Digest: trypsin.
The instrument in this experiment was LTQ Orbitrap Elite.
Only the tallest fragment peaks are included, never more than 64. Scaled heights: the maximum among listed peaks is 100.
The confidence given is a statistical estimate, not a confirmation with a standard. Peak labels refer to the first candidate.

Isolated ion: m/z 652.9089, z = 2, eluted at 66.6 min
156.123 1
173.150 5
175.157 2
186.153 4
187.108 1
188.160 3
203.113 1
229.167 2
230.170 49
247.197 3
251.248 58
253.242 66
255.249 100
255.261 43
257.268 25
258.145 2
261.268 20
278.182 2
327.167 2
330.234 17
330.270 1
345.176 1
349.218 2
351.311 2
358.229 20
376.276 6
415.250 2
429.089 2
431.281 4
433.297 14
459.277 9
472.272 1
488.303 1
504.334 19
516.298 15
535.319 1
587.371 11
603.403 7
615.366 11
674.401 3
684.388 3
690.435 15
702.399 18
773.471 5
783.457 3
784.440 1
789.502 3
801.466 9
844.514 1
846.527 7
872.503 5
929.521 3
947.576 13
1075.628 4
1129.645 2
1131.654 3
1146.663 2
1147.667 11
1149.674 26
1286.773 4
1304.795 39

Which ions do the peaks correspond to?
y1 (376.276), y2 (433.297), y3 (504.334), y4 (603.403), y5 (690.435), y6 (789.502), y7 (846.527), y8 (947.576), b1 (358.229), b2 (459.277), b3 (516.298), b4 (615.366), b5 (702.399), b6 (801.466), b7 (872.503), b8 (929.521), y7-NH3++ (415.250), b5-H2O (684.388), b6-H2O (783.457), b6-NH3 (784.440), a1 (330.234), a2 (431.281), a3 (488.303), a4 (587.371), a5 (674.401), a6 (773.471), a7 (844.514), parent (1304.795), int(TGV) (258.145), int(TGVS) (345.176), intact tag (230.170)

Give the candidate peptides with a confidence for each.
[TMT6plex]-QTGVSVAGK[TMT6plex]
Confidence: fairly high
Close rivals: none close

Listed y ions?
y1, y2, y3, y4, y5, y6, y7 and y8.

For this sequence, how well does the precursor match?
The error is +12.8 ppm relative to the theoretical m/z of 652.9005.

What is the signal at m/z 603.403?
The peak at m/z 603.403 is the ion y4, which here means the last 4 residues (VAGK), charge 1+.